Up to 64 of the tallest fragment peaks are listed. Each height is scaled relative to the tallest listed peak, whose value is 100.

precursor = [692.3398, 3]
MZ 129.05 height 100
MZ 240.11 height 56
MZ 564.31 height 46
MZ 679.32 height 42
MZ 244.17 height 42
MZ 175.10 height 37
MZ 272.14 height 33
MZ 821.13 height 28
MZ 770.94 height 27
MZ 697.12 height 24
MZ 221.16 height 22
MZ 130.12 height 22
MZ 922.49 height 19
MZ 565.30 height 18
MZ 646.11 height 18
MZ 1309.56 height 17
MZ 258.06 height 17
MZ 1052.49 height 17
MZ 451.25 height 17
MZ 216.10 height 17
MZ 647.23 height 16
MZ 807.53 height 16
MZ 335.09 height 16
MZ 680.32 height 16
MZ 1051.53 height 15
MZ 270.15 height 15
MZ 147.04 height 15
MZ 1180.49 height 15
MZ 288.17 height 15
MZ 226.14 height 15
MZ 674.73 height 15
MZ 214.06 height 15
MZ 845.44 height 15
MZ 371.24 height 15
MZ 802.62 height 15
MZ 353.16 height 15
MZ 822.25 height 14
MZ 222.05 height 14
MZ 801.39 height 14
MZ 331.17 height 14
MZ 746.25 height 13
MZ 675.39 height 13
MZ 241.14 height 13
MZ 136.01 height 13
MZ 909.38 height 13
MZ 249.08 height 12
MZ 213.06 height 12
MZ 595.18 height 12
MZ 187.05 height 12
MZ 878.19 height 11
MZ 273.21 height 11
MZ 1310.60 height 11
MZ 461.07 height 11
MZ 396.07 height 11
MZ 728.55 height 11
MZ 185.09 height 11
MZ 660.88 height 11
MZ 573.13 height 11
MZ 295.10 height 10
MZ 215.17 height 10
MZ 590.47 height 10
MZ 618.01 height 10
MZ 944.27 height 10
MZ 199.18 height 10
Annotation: y1 +R 175.10, y2 +I 288.17, y3 +Y 451.25, y3 2+ 226.14, y4 +L 564.31, y5 +D 679.32, y6 +K 807.53, y7 +D 922.49, y8 +E 1051.53, y9 +E 1180.49, y10 +E 1309.56, y12 2+ +FM[Oxidation] 802.62, y14 2+ +LT 909.38, b2 +EK 258.06, b3 +L 371.24, y2-H2O 270.15, b2-H2O 240.11, b3-H2O 353.16, Imm-Y 136.01, y4 isotope 565.30, y5 isotope 680.32, y10 isotope 1310.60
Leading candidate: EKLTFM[Oxidation]EEEDKDLYIR
Assignment confidence: 0.99
Modified residues: oxidation on M6
Elemental formula: C91H143N21O32S
Mass error: +2.3 ppm
Share of listed intensity explained: 38%
Backbone bonds with an ion: 13 of 15
Source protein: Dipeptidyl peptidase 3 (Dpp3, O55096)
Species: Rattus norvegicus
Residues the ladder does not order: E1-K2, F5-M6

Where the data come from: Source species: Rattus norvegicus. Recorded for this sample: strain: Sprague Dawley; material: ventral tegmental area tissue; extract: RIPA lysate, SDS-PAGE in-gel trypsin digest. Instrument = Orbitrap Fusion Lumos. Expect fragment mass errors of up to 0.5 m/z.